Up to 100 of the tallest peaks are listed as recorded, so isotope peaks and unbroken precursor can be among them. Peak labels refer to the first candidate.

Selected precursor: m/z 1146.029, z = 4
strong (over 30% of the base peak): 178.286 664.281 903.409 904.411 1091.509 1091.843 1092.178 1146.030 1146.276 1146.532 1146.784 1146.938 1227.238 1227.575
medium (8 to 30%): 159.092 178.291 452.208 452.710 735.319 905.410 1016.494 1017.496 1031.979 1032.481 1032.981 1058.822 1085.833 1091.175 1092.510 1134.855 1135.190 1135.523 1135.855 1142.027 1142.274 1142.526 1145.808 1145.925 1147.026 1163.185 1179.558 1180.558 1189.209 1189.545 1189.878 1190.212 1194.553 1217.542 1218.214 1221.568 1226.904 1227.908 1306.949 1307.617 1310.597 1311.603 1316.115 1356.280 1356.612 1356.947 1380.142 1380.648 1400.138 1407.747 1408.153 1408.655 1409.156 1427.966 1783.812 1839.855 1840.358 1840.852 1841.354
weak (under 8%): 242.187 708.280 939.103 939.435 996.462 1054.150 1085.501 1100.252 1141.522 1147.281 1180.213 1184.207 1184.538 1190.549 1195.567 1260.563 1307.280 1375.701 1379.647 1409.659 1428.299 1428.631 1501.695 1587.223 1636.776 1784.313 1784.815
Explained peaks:
ion	m/z
immonium W	159.09
y8²⁺	452.21
y8²⁺ iso1	452.71
y5	664.28
y6	735.32
y8	903.41
y8 iso1	904.41
y8 iso2	905.41
b25³⁺	939.10
b25³⁺ iso1	939.44
b17²⁺	996.46
y9	1016.49
y9 iso1	1017.50
b18²⁺	1031.98
b18²⁺ iso1	1032.48
b18²⁺ iso2	1032.98
y38⁴⁺	1085.50
b29³⁺	1091.18
b29³⁺ iso1	1091.51
b29³⁺ iso2	1091.84
b29³⁺ iso3	1092.18
b30³⁺	1134.86
b30³⁺ iso1	1135.19
b30³⁺ iso2	1135.52
b30³⁺ iso3	1135.86
precursor-H2O⁴⁺	1141.52
precursor⁴⁺	1146.03
precursor⁴⁺ iso1	1146.28
precursor⁴⁺ iso2	1146.53
precursor⁴⁺ iso3	1146.78
y10	1179.56
y10 iso1	1180.56
b31³⁺	1189.21
b31³⁺ iso1	1189.55
b31³⁺ iso2	1189.88
b31³⁺ iso3	1190.21
b21²⁺	1194.55
b32³⁺	1226.90
b32³⁺ iso1	1227.24
b32³⁺ iso2	1227.58
b32³⁺ iso3	1227.91
y11	1310.60
y11 iso1	1311.60
b24²⁺	1379.65
y25-NH3²⁺	1380.14
y25-NH3²⁺ iso1	1380.65
b25²⁺	1408.15
b25²⁺ iso1	1408.66
b25²⁺ iso2	1409.16
b25²⁺ iso3	1409.66
b32²⁺	1839.86
b32²⁺ iso1	1840.36
b32²⁺ iso2	1840.85
b32²⁺ iso3	1841.35
Sequence: LEAGDSVWWHC(+57.02)DVIHSVAPVENQQGWGNVMYIPAAPMC(+57.02)EK [90%]
Modifications: carbamidomethylation on C11 and carbamidomethylation on C38
Formula: C203H298N54O60S4
Calculated monoisotopic mass: 4580.0810 Da
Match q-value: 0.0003
Observed mass: 4580.087 Da
Stretches of unproven order: L1-E2, A3-V17, P19-E21, N22-Q24, W26-V29, P33-A34, P36-K40

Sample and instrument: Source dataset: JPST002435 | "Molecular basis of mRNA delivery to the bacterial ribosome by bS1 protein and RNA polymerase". The specimen is from Escherichia coli. Sample conditions: fraction: peptide SEC fraction 5. Cleaved with trypsin. Mass spectrometer Orbitrap Fusion Lumos, fragmentation HCD.